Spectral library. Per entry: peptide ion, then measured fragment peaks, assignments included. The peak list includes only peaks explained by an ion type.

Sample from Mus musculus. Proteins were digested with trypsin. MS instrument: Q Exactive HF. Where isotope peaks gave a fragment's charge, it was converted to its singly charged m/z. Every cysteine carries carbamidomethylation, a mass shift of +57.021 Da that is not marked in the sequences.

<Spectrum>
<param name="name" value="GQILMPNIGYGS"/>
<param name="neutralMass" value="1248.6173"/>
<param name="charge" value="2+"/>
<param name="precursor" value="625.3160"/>
<mz>186.088 299.172 212.103 136.076 707.337 325.188 169.061 163.072 412.256 145.061 382.209 221.092 545.273 106.050 193.097 227.176 496.241 245.132 543.297 101.072 326.135 199.181 343.144 365.146 689.327 104.053 308.124 838.378 456.228 228.135 384.261 217.137 285.155 200.140 271.177 515.302 602.295 184.108</mz>
<intensity>100.00 66.11 49.02 47.53 36.23 32.25 20.39 16.53 15.60 15.45 14.26 13.11 13.11 12.54 11.98 9.34 7.50 6.45 6.41 6.38 6.01 5.98 5.91 5.89 5.66 5.28 4.52 4.42 4.41 4.13 3.96 3.94 3.93 3.45 3.45 3.37 3.25 3.09</intensity>
<label>"b2" "b3" "int PN" "imm. Y" "y7" "int PNI" "b2-NH3" "y2" "b4" "y2-H2O" "int PNIG" "int GY" "int PNIGY" "y1" "int GY-CO" "int IL" "y5" "int LM" "b5" "imm. Q" "y3" "int IL-CO" "int MPN" "y4-H2O" "y7-H2O" "imm. M" "y3-H2O" "y8" "int LMPN" "int NI" "a4" "int LM-CO" "int NIG" "int NI-CO" "a3" "a5" "int PNIGYG" "int PN-CO"</label>
</Spectrum>
How sure: 0.99

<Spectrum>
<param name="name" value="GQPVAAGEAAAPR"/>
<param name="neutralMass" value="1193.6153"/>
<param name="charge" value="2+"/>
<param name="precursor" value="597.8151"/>
<mz>813.421 1009.543 186.087 169.061 671.347 742.383 268.166 175.119 912.487 485.283 272.172 339.203 101.071 343.209 240.135 102.055 414.246 255.145 158.093 283.139</mz>
<intensity>100.00 85.63 73.90 53.49 46.83 41.91 39.41 33.05 15.62 14.87 14.76 12.79 11.09 9.74 9.22 9.13 7.86 6.67 5.47 4.07</intensity>
<label>"y9" "y11" "b2" "b2-NH3" "y7" "y8" "int PVA" "y1" "y10" "y5" "y2" "int PVAA" "imm. Q" "y3" "int AAP" "imm. E" "y4" "a3" "a2" "b3"</label>
</Spectrum>
How sure: 0.99